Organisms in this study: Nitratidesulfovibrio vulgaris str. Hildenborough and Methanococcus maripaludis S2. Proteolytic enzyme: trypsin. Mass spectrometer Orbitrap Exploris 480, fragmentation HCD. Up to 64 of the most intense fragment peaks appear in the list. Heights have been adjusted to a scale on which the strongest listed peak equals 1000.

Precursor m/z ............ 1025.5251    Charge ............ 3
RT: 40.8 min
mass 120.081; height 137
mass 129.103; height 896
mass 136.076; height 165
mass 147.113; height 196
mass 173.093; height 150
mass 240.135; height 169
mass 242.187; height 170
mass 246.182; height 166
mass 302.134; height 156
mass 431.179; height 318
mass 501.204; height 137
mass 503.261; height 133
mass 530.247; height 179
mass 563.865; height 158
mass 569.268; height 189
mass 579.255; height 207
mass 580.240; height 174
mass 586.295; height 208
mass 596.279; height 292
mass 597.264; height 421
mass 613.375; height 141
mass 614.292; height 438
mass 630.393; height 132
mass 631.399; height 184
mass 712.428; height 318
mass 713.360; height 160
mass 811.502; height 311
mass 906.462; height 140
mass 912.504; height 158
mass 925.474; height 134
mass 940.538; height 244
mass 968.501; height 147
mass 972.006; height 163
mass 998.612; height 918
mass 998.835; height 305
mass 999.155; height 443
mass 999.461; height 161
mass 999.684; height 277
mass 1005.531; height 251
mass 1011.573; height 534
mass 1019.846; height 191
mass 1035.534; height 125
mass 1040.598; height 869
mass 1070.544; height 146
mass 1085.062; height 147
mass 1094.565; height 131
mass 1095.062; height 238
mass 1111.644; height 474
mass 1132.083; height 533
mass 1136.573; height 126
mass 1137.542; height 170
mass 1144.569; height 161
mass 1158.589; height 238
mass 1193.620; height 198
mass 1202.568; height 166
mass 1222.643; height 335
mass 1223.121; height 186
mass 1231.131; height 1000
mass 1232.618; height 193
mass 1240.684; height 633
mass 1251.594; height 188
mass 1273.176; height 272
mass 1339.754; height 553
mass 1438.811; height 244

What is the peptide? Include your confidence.
TAEEVTKFVMDYEEFEKPVTAATVLVK, secure

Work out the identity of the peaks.
imm(F) at 120.081, y1-H2O+ at 129.103, imm(Y) at 136.076, y1+ at 147.113, b2+ at 173.093, y2+ at 246.182, b3+ at 302.134, b4+ at 431.179, b9++ at 503.261, b5+ at 530.247, y11++ at 563.865, b8+ at 906.462, y16++ at 912.504, y10+ at 998.612, b9+ at 1005.531, p-NH3+++ at 1019.846, y18++ at 1035.534, y19++ at 1085.062, b10+ at 1136.573, y20++ at 1158.589, y21++ at 1222.643, b11+ at 1251.594, y22++ at 1273.176
Probable second peptide in the scan: LKIEEVVEAPEAIALEVAK/2 at m/z 1026.09, with b2+ at 242.187, b6+ at 712.428, b8+ at 940.538, b9+ at 1011.573, y10+ at 1040.598, y11+ at 1111.644, y12+ at 1240.684, y13+ at 1339.754, y14+ at 1438.811